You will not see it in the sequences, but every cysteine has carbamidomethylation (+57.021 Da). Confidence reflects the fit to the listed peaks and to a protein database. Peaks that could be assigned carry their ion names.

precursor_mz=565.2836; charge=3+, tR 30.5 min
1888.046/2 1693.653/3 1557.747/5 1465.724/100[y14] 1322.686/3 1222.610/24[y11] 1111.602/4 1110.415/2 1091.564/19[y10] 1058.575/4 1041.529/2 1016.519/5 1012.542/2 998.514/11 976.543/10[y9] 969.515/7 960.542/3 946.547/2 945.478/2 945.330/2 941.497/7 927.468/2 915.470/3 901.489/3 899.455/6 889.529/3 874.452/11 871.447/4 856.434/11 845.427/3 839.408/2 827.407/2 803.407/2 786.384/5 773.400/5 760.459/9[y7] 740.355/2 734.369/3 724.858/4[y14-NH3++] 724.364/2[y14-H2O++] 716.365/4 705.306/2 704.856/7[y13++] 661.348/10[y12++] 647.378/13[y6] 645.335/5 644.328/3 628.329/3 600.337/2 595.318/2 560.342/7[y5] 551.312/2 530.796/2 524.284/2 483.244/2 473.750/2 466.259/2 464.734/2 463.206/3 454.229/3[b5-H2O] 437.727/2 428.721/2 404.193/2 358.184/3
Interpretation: DLGSVMDSELSGDLKK, probability 99%
Molecular formula: C70H120N18O28S; Calculated monoisotopic mass: 1692.8240 Da; Precursor error: +2.9 ppm; Cleavages seen: 9 of 15; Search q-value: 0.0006; Observed mass: 1692.829 Da; Residues whose order the peaks leave open: D1-L2, S8-E9, G12-K16

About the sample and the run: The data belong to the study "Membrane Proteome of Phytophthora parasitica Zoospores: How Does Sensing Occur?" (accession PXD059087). Source species: Phytophthora nicotianae. Recorded for this sample: material: zoospore flagella membrane fraction; time: zoospore stage; medium: V8 liquid medium, then 2% water agar for 7 days, zoospores released in water; extract: membrane-enriched (Mem-PER), SDS-PAGE gel band in-gel tryptic digest. Enzymatic digestion was performed using trypsin. Acquired on timsTOF Pro.